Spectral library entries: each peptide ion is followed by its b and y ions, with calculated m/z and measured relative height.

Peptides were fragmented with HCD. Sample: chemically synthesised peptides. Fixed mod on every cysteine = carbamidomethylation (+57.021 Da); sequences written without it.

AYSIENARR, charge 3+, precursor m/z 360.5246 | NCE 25
175.119	4	y1
235.108	3	b2
258.654	4	y4^2
323.175	3	y5^2
379.717	6	y6^2
423.233	100	y7^2
504.765	17	y8^2
645.343	1	y5

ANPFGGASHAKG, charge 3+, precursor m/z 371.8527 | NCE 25
186.087	38	b2
204.134	9	y2
206.619	2	y4^2
275.171	8	y3
285.653	2	y6^2
314.164	4	y7^2
342.675	28	y8^2
412.230	5	y4
416.209	26	y9^2
430.208	1	b4
464.735	100	y10^2
499.262	5	y5
570.299	4	y6
627.321	9	y7
684.342	70	y8
831.411	43	y9

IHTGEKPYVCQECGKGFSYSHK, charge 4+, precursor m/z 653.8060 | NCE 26
147.113	8	y1
251.150	54	b2
352.198	8	b3
513.274	4	b9^2
585.772	4	y10^2
649.622	8	y16^3
650.293	27	y11^2
754.342	15	y19^3
788.025	100	y20^3
794.338	12	y13^2
825.389	8	y7
843.872	8	y14^2
973.930	15	y16^2

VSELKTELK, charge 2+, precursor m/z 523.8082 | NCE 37
147.113	69	y1
187.108	42	b2
260.197	78	y2
309.695	2	y5^2
316.150	20	b3
366.237	20	y6^2
389.239	13	y3
429.234	8	b4
430.758	8	y7^2
474.274	100	y8^2
490.287	89	y4
618.382	75	y5
658.377	8	b6
731.466	84	y6
787.420	11	b7
860.509	48	y7
900.504	2	b8
947.541	94	y8

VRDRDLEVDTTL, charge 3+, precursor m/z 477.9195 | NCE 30
132.102	48	y1
233.150	13	y2
256.177	1	b2
321.670	11	b5^2
371.204	5	b3
378.212	2	b6^2
442.733	20	b7^2
492.267	14	b8^2
549.781	100	b9^2
600.304	55	b10^2
642.332	39	b5
650.828	43	b11^2

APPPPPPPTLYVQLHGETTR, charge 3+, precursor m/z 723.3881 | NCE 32
169.097	45	b2
175.119	8	y1
266.150	15	b3
350.672	10	y6^2
363.203	5	b4
377.214	2	y3
407.214	2	y7^2
471.244	2	y8^2
520.778	3	y9^2
563.278	21	y5
602.309	2	y10^2
700.337	24	y6
757.902	12	y13^2
806.428	66	y14^2
813.421	10	y7
854.954	86	y15^2
903.481	100	y16^2
941.480	13	y8
952.007	41	y17^2
1000.534	22	y18^2
1040.548	6	y9
1203.612	6	y10
1514.796	2	y13
1611.849	5	y14
1708.902	2	y15

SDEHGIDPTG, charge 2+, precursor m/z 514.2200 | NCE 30
177.087	12	y2
203.066	5	b2
274.140	32	y3
377.654	10	b7^2
389.167	4	y4
426.180	12	b8^2
469.168	11	b4
476.704	16	b9^2
526.189	13	b5
639.273	18	b6
754.300	100	b7
851.353	9	b8

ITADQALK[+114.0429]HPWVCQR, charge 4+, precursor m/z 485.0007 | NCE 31
175.119	9	y1
215.139	37	b2
303.178	3	y2
401.203	5	b4
423.208	78	y6^2
446.568	3	y9^3
463.208	29	y3
491.737	18	y7^2
529.262	3	b5
545.608	3	b13^3
551.276	11	y12^3
562.277	35	y4
574.955	13	y13^3
600.299	4	b6
608.637	19	y14^3
612.806	49	y8^2
669.348	51	y9^2
704.867	88	y10^2
748.356	27	y5
768.896	22	y11^2
817.909	9	b13^2
826.410	76	y12^2
845.409	100	y6
861.928	8	y13^2
982.468	29	y7
1224.605	3	y8

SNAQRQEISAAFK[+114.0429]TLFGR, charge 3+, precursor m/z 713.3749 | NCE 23
175.119	18	y1
202.082	10	b2
232.140	71	y2
273.119	7	b3
379.209	67	y3
407.694	15	b7^2
418.243	19	y6^2
464.236	20	b8^2
491.777	69	y7^2
492.293	63	y4
507.752	26	b9^2
527.296	46	y8^2
543.270	35	b10^2
562.814	14	y9^2
578.789	70	b11^2
593.341	100	y5
606.330	24	y10^2
652.323	24	b12^2
662.872	13	y11^2
685.338	12	b6
773.392	65	b13^2
814.380	28	b7
823.916	19	b14^2
835.478	73	y6
880.458	45	b15^2
927.464	51	b8
953.992	50	b16^2
969.021	13	y16^2
982.547	70	y7
1014.496	22	b9
1053.584	43	y8
1085.533	31	b10
1124.621	14	y9
1156.571	47	b11
1211.653	25	y10
1303.639	17	b12

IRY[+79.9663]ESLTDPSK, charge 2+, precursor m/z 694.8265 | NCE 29
147.113	11	y1
234.145	8	y2
270.192	2	b2
331.198	83	y3
446.225	4	y4
529.731	2	b8^2
547.272	4	y5
642.265	1	b4
747.388	1	y7
842.381	5	b6
943.428	3	b7
1058.455	100	b8
1119.461	1	y9
1242.540	3	b10

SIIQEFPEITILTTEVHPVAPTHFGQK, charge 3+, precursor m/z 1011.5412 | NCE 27
201.123	13	b2
314.207	6	b3
332.193	2	y3
442.266	4	b4
479.261	2	y4
571.309	13	b5
718.377	5	b6
814.421	4	y7
815.430	1	b7
824.926	2	y15^2
881.468	5	y16^2
885.458	4	y8
938.010	2	y17^2
988.534	11	y18^2
1045.076	4	y19^2
1057.556	1	b9
1081.579	14	y10
1109.597	3	y20^2
1110.102	3	b20^2
1158.123	83	y21^2
1158.604	100	b10
1218.638	6	y11
1231.658	28	y22^2
1296.179	18	y23^2
1317.706	2	y12
1360.208	6	y24^2
1416.750	2	y25^2
1648.844	2	y15
1761.928	2	y16

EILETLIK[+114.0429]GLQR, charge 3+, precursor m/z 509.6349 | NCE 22
175.119	4	y1
208.634	1	y3^2
237.145	1	y4^2
243.134	19	b2
303.178	11	y2
356.218	3	b3
358.214	100	y5^2
414.756	31	y6^2
416.262	11	y3
471.298	12	y7^2
473.283	60	y4
485.261	1	b4
521.822	47	y8^2
586.343	47	y9^2
642.885	63	y10^2
699.392	6	b6
715.421	11	y5
812.476	5	b7
828.505	4	y6